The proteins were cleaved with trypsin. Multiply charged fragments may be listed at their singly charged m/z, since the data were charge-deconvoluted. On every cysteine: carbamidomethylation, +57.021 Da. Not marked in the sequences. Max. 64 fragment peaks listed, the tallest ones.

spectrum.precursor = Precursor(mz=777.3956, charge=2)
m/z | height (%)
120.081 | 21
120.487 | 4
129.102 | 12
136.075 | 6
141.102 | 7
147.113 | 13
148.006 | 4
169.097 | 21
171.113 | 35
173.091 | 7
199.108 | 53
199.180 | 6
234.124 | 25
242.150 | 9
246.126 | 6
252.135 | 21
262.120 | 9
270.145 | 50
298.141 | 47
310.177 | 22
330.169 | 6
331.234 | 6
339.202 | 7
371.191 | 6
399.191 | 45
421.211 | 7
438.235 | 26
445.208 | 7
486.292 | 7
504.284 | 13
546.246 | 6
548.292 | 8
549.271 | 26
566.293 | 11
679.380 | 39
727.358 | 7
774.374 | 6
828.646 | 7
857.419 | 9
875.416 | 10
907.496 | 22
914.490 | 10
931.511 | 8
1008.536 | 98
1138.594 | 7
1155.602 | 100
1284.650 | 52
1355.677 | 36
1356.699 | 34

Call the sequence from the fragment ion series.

The precursor at m/z 777.3956, charge 2+, has a neutral mass of 1552.777 Da.

y series, C-terminal end first, starting from the mass of water plus a proton (19.018):
y1 147.113: +128.095 = K
y2 310.177: +163.064 = Y
y3 438.235: +128.058 = Q
y4 566.293: +128.058 = Q
y5 679.380: +113.087 = L/I
y7 907.496: +228.116 = possibly D + L/I, or E + V (order not shown)
y8 1008.536: +101.040 = T
y9 1155.602: +147.066 = F
y10 1284.650: +129.048 = E
y11 1355.677: +71.027 = A
The whole peptide (MH+) lies 198.11 above the last y ion, matching possibly P + T (order not shown)

b ions, from the N-terminus, starting at a proton (1.007):
b2 199.108: +198.101 = possibly P + T (order not shown)
b3 270.145: +71.037 = A
b4 399.191: +129.046 = E
b? 875.416: +476.225 = residues left unassigned

Partial sequence: [198.101]AEFT[228.116]LQQYK. L stands for leucine or isoleucine, which have the same mass.

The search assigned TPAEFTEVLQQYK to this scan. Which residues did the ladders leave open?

198.101 Da is TP, whose residues add up to 198.100.
228.116 Da is EV, whose residues add up to 228.111.
The whole peptide comes to 1552.777 Da, against 1552.777 measured.

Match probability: 99%
Marked peaks: 147.113 = y1; 310.177 = y2; 438.235 = y3; 566.293 = y4; 679.380 = y5; 907.496 = y7; 1008.536 = y8; 1155.602 = y9; 1284.650 = y10; 1355.677 = y11; 199.108 = b2; 270.145 = b3; 399.191 = b4; 875.416 = b8; 129.102 = y1-H2O; 421.211 = y3-NH3; 549.271 = y4-NH3; 252.135 = b3-H2O; 171.113 = a2; 242.150 = a3; 371.191 = a4; 141.102 = internal-PA-CO; 169.097 = internal-PA; 298.141 = internal-PAE; 330.169 = internal-TEV; 445.208 = internal-PAEF; 120.081 = Imm-F; 136.075 = Imm-Y